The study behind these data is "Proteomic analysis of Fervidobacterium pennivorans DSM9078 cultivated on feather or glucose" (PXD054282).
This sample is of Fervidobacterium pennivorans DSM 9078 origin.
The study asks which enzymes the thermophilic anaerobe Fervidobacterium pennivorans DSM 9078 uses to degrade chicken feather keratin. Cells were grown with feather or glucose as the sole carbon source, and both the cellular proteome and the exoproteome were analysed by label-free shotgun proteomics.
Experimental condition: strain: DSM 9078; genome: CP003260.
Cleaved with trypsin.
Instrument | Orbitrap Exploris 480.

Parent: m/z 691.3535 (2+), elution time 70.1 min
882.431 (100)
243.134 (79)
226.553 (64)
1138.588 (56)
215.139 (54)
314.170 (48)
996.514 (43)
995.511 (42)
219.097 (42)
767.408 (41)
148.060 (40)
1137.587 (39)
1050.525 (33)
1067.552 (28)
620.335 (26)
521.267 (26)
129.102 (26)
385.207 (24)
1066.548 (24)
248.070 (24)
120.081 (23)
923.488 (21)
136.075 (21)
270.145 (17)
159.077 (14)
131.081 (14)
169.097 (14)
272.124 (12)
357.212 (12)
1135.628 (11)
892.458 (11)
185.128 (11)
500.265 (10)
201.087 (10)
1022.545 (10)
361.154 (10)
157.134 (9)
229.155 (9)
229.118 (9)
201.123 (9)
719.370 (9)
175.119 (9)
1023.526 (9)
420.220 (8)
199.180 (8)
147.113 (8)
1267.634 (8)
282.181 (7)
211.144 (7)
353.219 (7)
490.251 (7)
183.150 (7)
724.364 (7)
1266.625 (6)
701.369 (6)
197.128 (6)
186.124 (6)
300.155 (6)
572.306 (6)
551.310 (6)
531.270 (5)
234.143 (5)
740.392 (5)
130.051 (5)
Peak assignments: 120.081 imm. F, 130.051 y1-H2O, 131.081 a2, 136.075 imm. Y, 148.060 y1, 159.077 b2, 201.087 y2-H2O, 219.097 y2, 282.181 int. PAL, 300.155 int. AID, 314.170 y3-H2O, 353.219 int. PALA, 385.207 y4-H2O, 490.251 b9 2+, 500.265 y5, 572.306 b6, 701.369 b7-H2O, 719.370 b7, 882.431 b8, 995.511 y9, 996.514 y9 iso1, 1050.525 b10
Possible identities: {"SAIDGKFYPALAE": "99%"}
Modifications: none | Molecular formula: C64H96N14O20 | Theoretical neutral mass: 1380.6925 Da | Precursor error: -0.1 ppm | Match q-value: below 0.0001 | Protein: ABC-type dipeptide transport system, periplasmic component (Ferpe_1837, H9UEE5) | Residues: 73-85 | Taxon: Fervidobacterium pennivorans | Observed mass: 1380.692 Da | Order not fixed by the main ion series: S1-A2, I3-D4, G5-K6